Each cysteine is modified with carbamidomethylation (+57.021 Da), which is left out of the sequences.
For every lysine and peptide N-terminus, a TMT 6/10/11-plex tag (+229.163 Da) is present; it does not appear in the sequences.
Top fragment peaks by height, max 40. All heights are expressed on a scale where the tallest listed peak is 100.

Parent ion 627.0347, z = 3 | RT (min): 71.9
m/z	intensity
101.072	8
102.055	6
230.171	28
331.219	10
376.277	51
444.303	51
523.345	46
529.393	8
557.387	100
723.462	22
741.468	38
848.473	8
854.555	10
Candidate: TLLPSLEASSQFK
Conf.: confident
PTMs: only the fixed ones | Monoisotopic mass: 1878.0868 Da | Mass error: -2.4 ppm | Cleavages seen: 7 of 12 | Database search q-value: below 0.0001 | Protein's organism: Danio rerio | Order not fixed by the main ion series: P4-S5, E7-Q11
Peaks accounted for:
101.072: Imm-Q
102.055: Imm-E
230.171: intact tag
331.219: b1
376.277: y1
444.303: b2
523.345: y2
529.393: a3
557.387: b3
723.462: b5-H2O
741.468: b5
854.555: b6

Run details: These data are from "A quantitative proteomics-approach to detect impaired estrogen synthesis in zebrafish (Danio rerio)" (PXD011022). The sample was prepared from Danio rerio. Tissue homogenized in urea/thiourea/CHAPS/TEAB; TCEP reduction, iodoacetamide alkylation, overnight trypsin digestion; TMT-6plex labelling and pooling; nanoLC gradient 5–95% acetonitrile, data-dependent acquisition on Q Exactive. Experimental condition: material: testis; time: 21 days exposure. Proteins were cut into peptides with trypsin. Spectra from Q Exactive.